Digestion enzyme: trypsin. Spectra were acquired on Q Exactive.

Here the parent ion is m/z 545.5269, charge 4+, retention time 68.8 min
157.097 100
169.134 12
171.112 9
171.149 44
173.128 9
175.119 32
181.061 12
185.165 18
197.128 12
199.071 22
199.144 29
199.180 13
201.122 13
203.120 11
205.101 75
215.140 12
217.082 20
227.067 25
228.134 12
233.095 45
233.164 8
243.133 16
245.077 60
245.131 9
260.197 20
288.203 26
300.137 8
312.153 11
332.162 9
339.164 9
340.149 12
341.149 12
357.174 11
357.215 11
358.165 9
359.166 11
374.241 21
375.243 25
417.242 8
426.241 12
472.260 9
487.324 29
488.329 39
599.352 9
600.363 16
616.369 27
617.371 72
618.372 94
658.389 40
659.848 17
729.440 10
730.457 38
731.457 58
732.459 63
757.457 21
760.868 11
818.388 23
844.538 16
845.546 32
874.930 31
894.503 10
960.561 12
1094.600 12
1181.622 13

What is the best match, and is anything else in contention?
{"TMVVLDSDHSAEHVLQELR": "99%"}

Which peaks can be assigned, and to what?
175.119 -> y1, 205.101 -> a2, 233.095 -> b2, 288.203 -> y2, 332.162 -> b3, 417.242 -> y3, 658.389 -> y5, 659.848 -> y11++, 757.457 -> y6, 760.868 -> y13++, 818.388 -> y14++, 874.930 -> y15++, 894.503 -> y7, 1094.600 -> y9, 1181.622 -> y10

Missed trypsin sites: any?
No site was missed.

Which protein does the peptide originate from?
Cephalosporin hydroxylase family protein (MXAN_4416, Q1D436), residues 124 to 142.

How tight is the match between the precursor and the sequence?
Compared with the calculated m/z (545.5258), the error amounts to +2.1 ppm.

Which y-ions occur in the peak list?
y1, y2, y3, y5, y6, y7, y9, y10, y11, y13, y14 and y15.